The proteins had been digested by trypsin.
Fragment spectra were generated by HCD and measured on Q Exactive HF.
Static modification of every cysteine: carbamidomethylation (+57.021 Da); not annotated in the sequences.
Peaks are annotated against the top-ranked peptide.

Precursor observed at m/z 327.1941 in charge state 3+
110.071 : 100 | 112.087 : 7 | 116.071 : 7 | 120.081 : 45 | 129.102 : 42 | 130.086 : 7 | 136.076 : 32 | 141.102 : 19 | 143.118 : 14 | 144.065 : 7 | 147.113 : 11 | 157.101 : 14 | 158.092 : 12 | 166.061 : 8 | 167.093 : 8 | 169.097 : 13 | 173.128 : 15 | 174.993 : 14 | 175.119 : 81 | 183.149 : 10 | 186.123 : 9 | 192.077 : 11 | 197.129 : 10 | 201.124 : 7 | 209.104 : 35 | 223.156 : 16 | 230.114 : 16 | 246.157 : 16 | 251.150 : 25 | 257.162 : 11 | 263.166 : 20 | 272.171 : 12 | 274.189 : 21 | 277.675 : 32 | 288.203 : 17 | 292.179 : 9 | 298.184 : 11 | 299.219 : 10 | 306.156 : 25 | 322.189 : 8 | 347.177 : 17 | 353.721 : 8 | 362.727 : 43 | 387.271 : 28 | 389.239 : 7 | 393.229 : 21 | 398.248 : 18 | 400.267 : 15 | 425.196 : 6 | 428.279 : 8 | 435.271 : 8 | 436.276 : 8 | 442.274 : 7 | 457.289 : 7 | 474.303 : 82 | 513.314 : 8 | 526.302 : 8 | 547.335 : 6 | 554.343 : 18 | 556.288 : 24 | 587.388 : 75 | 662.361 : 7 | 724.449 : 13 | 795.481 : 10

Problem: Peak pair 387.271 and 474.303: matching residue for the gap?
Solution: Subtraction gives 87.032, which matches the residue mass of serine (S) (87.032).

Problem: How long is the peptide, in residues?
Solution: It has 9 residues.

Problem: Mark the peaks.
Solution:
y1 +R 175.119
y2 +V 274.189
y3 +L 387.271
y4 +S 474.303
y5 +L 587.388
y6 +H 724.449
y6^2 362.727
y7 +A 795.481
y7^2 398.248
y8^3 +P 298.184
y1-NH3 158.092
y2-NH3 257.162
y6-H2O^2 353.721
y7-H2O^2 389.239
internal-PA-CO 141.102
internal-PA 169.097
internal-LS-CO 173.128
internal-LS 201.124
internal-AH 209.104
internal-HL-CO 223.156
internal-HL 251.150
internal-PAH 306.156
internal-AHL 322.189
imm. H 110.071
imm. R-NH3 112.087

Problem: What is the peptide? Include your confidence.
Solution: SPAHLSLVR (confidence 99%)